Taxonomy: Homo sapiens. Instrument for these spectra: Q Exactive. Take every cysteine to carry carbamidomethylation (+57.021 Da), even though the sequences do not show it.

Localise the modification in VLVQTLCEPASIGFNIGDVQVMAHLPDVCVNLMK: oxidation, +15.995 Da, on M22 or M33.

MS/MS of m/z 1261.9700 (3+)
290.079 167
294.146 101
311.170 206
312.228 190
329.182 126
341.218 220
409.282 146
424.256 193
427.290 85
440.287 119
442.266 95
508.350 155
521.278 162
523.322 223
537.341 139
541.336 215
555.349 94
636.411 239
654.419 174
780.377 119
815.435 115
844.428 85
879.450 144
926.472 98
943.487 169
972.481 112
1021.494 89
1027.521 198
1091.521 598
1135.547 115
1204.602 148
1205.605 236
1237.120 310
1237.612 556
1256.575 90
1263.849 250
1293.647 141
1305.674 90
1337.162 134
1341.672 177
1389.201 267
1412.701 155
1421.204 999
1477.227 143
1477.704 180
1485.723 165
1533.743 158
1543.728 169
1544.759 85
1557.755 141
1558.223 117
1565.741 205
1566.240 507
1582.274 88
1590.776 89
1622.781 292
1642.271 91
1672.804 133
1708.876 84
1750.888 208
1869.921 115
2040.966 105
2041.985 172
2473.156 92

Modification site M33, peptide VLVQTLCEPASIGFNIGDVQVMAHLPDVCVNLM[Oxidation]K. For y(4) at 521.278, y(9) at 1091.521 and y(11) at 1341.672, M33 gives a match and placement on M22 gives none.

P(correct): 99%
Peak annotations: 294.146 -> y(2) | 521.278 -> y(4) | 780.377 -> y(6) | 879.450 -> y(7) | 1091.521 -> y(9) | 1204.602 -> y(10) | 1341.672 -> y(11) | 1412.701 -> y(12) | 1543.728 -> y(13) | 1869.921 -> y(16) | 2041.985 -> y(18) | 1021.494 -> y(18)²⁺ | 2473.156 -> y(22) | 1237.120 -> y(22)²⁺ | 1293.647 -> y(23)²⁺ | 1337.162 -> y(24)²⁺ | 1421.204 -> y(26)²⁺ | 1485.723 -> y(27)²⁺ | 1565.741 -> y(28)²⁺ | 1672.804 -> y(30)²⁺ | 312.228 -> b(3) | 440.287 -> b(4) | 541.336 -> b(5) | 654.419 -> b(6) | 943.487 -> b(8) | 815.435 -> y(7)-CH4SO | 1027.521 -> y(9)-CH4SO | 1389.201 -> y(26)-CH4SO²⁺ | 1477.227 -> y(27)-NH3²⁺ | 1533.743 -> y(28)-CH4SO²⁺ | 523.322 -> b(5)-H2O | 636.411 -> b(6)-H2O | 926.472 -> b(8)-NH3 | 290.079 -> internal-CE | 311.170 -> internal-VQT-H2O | 329.182 -> internal-VQT | 341.218 -> internal-LVQ | 442.266 -> internal-LVQT | 1237.612 -> y(22)²⁺ 13C | 1566.240 -> y(28)²⁺ 13C